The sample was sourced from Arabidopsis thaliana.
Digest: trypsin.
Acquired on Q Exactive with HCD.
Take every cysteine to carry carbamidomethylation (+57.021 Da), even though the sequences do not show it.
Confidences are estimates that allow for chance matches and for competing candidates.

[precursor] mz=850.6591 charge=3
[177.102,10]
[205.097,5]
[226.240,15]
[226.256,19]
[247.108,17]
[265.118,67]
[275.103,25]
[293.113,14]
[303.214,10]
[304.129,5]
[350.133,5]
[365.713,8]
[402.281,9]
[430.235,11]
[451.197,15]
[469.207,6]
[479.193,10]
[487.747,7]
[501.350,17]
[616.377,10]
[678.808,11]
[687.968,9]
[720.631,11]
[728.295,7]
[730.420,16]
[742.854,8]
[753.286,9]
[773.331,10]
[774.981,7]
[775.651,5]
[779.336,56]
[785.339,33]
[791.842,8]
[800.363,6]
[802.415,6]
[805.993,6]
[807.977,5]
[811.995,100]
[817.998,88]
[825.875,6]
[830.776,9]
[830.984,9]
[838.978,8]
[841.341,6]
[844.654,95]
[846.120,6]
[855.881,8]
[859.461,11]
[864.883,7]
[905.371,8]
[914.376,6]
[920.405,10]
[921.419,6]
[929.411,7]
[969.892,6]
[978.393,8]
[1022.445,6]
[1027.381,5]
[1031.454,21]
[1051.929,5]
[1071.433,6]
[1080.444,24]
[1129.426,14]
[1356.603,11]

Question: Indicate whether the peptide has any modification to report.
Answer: The answer is yes: phosphorylation on S9 and phosphorylation on S11.

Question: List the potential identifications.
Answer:
1. EYGFEEDKS(ph)DS(ph)EDENDVVRK, 0.99

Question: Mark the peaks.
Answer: internal GF-CO 177.102; internal GF 205.097; a2 265.118; b2-H2O 275.103; b2 293.113; y2 303.214; b3 350.133; y6++ 365.713; y3 402.281; y7++ 430.235; b4-H2O 479.193; y8++ 487.747; y4 501.350; y5 616.377; y6 730.420; y18+++ 753.286; y13-H3PO4++ 791.842; prec-H3PO4+++ 817.998; prec-H2O+++ 844.654; y7 859.461; y16-H3PO4++ 978.393; y16++ 1027.381; y17-H3PO4++ 1051.929; y18-H3PO4++ 1080.444; y18++ 1129.426